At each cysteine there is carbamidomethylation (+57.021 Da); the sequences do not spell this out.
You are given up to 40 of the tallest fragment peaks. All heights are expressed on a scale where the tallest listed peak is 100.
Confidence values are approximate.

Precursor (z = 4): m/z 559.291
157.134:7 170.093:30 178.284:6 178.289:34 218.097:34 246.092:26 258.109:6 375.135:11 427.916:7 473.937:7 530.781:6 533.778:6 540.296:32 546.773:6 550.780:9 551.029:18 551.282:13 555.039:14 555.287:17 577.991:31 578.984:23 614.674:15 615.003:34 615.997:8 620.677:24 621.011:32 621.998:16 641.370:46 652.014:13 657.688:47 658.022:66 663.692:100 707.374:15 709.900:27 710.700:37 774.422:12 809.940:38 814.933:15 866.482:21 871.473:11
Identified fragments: a(2) = 218.10, b(2) = 246.09, internal-EQ = 258.11, b(3) = 375.14, y(11)+++ = 427.92, y(18)++++ = 530.78, y(14)+++ = 540.30, precursor-NH3++++ = 555.04, precursor-NH3++++ 13C = 555.29, y(15)+++ = 577.99, y(16)+++ = 620.68, y(16)+++ 13C = 621.01, y(11)++ = 641.37, y(17)+++ = 663.69, y(18)+++ = 707.37, y(12)++ = 709.90, y(13)++ = 774.42, y(14)++ = 809.94, y(15)++ = 866.48
Peptide call: NMEQIAEHPLEENLAALRR
P(correct): 90%
Also possible: none
Modified residues: none; Calculated monoisotopic mass: 2233.1273 Da; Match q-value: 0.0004; Species: Escherichia coli; Measured neutral mass: 2233.135 Da; Order not fixed by the main ion series: P9-R19

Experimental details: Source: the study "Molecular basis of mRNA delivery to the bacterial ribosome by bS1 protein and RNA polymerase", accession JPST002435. Organism(s): Escherichia coli. The sample: fraction: peptide SEC fraction 8. For digestion, trypsin was used. These are HCD spectra acquired on Orbitrap Fusion Lumos.